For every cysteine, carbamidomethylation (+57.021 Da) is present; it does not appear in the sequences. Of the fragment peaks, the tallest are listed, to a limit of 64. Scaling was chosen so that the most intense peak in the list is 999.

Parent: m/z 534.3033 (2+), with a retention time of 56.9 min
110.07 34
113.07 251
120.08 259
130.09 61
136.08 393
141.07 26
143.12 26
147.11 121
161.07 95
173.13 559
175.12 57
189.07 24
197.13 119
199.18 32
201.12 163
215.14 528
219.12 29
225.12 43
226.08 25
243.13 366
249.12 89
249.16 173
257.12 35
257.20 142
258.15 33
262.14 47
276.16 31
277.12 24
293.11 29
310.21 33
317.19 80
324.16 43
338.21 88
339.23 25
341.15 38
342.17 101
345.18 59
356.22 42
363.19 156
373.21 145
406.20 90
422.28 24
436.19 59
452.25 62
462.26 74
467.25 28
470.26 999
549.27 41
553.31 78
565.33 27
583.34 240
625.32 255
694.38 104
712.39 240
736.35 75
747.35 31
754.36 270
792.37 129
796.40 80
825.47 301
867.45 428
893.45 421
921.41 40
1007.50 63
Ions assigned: 147.11 -> y1 +K; 276.16 -> y2 +E; 373.21 -> y3 +P; 470.26 -> y4 +P; 583.34 -> y5 +L; 712.39 -> y6 +E; 825.47 -> y7 +I; 243.13 -> b2 +EI; 356.22 -> b3 +I; 130.09 -> y1-NH3; 258.15 -> y2-H2O; 452.25 -> y4-H2O; 565.33 -> y5-H2O; 694.38 -> y6-H2O; 225.12 -> b2-H2O; 338.21 -> b3-H2O; 467.25 -> b4-H2O; 215.14 -> a2; 324.16 -> internal-PPE
Sequence: EIIELPPEK (prob. 0.99)
Modified residues: none; Formula: C49H82N10O16; Share of listed intensity explained: 40%; Bonds covered: 7 of 8; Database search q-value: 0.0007; Stretches of unproven order: E1-I2
Likely also present: FEGWLCEK, 2+, precursor 534.74. Ions: 277.12 -> b2; 436.19 -> y3; 549.27 -> y4; 792.37 -> y6; 921.41 -> y7

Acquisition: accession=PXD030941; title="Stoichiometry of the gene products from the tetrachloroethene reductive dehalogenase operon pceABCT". Digestion enzyme: trypsin. Instrument = Orbitrap Exploris 480.